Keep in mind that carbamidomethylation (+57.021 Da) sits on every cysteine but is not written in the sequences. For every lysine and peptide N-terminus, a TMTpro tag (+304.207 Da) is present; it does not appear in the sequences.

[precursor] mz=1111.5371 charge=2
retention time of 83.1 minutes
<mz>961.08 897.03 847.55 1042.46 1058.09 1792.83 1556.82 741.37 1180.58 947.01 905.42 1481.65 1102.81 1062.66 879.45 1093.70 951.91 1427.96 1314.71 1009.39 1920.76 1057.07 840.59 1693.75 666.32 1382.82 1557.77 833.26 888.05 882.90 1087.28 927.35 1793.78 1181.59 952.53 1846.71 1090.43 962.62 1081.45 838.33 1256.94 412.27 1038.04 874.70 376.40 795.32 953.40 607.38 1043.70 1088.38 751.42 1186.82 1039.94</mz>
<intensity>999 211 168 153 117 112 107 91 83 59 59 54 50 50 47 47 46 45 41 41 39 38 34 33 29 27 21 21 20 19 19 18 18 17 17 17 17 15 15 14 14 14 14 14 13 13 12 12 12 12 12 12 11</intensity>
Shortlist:
1. ASYDVSDSGQLEHVQPW (confidence 0.99)
PTMs: only the fixed ones
Error: -0.7 ppm
Cleavages seen: 9 of 16
Protein: ATP-dependent 6-phosphofructokinase, platelet type (PFKP, Q01813)
Position in protein: 766-782
Protein's organism: Homo sapiens
Observed mass: 2221.060 Da
Specificity: one end was not made by the enzyme
Order not shown by the fragments: A1-D4, S6-D7, G9-Q10, L11-E12, P16-W17
Peak labels: 666.32 (y5); 741.37 (b4); 840.59 (b5); 847.55 (b13++); 897.03 (b14++); 961.08 (b15++); 1042.46 (b7); 1093.70 (y9); 1180.58 (y10); 1181.59 (y10 iso1); 1314.71 (b10); 1382.82 (y12); 1481.65 (y13); 1556.82 (b12); 1557.77 (b12 iso1); 1693.75 (b13); 1792.83 (b14); 1793.78 (b14 iso1)

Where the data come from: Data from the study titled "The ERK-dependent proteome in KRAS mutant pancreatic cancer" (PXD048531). The origin of the sample is Homo sapiens. Sample conditions: material: cultured cells; health: pancreatic ductal adenocarcinoma (KRAS mutant); extract: total peptides (global proteome); multiplexed conditions: SCH772984 1 uM vs vehicle (DMSO), 1 h and 24 h; fraction: 8. Enzyme: trypsin. Spectra from Orbitrap Fusion Lumos, fragmentation method CID. Fragments were measured at unit resolution, so match them within 0.5 m/z.